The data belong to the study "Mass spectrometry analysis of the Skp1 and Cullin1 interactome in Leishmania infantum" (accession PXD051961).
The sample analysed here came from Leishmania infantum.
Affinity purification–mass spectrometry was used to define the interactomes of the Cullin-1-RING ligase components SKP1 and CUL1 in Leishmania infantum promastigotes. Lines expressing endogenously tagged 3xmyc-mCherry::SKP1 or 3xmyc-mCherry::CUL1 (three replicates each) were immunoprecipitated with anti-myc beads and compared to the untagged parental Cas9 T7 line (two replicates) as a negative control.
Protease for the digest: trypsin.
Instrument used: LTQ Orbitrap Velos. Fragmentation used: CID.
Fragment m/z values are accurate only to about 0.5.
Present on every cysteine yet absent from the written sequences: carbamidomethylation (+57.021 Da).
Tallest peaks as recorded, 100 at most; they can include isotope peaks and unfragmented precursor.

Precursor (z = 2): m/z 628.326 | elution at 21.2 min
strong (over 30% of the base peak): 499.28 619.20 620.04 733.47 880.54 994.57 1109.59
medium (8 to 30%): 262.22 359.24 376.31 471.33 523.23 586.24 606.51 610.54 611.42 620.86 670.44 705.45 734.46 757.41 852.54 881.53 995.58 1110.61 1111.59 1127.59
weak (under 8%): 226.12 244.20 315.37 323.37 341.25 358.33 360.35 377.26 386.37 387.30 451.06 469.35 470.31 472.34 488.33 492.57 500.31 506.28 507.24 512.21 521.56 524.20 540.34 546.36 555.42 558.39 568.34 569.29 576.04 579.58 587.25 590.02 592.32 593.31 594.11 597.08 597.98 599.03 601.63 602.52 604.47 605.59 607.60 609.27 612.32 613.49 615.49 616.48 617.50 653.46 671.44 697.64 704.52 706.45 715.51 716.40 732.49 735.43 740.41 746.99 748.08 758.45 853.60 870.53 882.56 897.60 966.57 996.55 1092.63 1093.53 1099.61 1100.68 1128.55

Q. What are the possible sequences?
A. RGTAISFFNDK
Certainty: confident, 99%

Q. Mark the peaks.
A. 1109.59 b10, 619.20 prec-H2O 2+, 733.47 b7, 880.54 b8, 499.28 b5, 994.57 b9, 1110.61 b10 13C, 995.58 b9 13C, 586.24 b6, 881.53 b8 13C, 757.41 y6, 523.23 y4, 734.46 b7 13C, 376.31 y3, 852.54 a8 or y7-H2O, 262.22 y2, 471.33 y8 2+ or a5, 705.45 a7, 359.24 y3-NH3, 670.44 y5, 506.28 y4-NH3, 758.45 y6 13C, 500.31 b5 13C, 386.37 b4, 587.25 b6 13C, 568.34 b6-H2O, 1099.61 y10, 524.20 y4 13C, 377.26 y3 13C, 244.20 y2-H2O, 740.41 y6-NH3, 671.44 y5 13C, 1092.63 b10-NH3, 870.53 y7, 715.51 b7-H2O, 966.57 a9, 1100.68 y10 13C, 360.35 y3-NH3 13C, 315.37 b3

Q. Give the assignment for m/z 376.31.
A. The peak at m/z 376.31 is the ion y3, which here means the last 3 residues (NDK), charge 1+.

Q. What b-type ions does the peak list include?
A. b3, b4, b5, b6, b7, b8, b9 and b10.

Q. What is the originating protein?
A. Probable eukaryotic initiation factor 4A (LINF_320009100, A0A6L0XLA9), residues 484 to 494.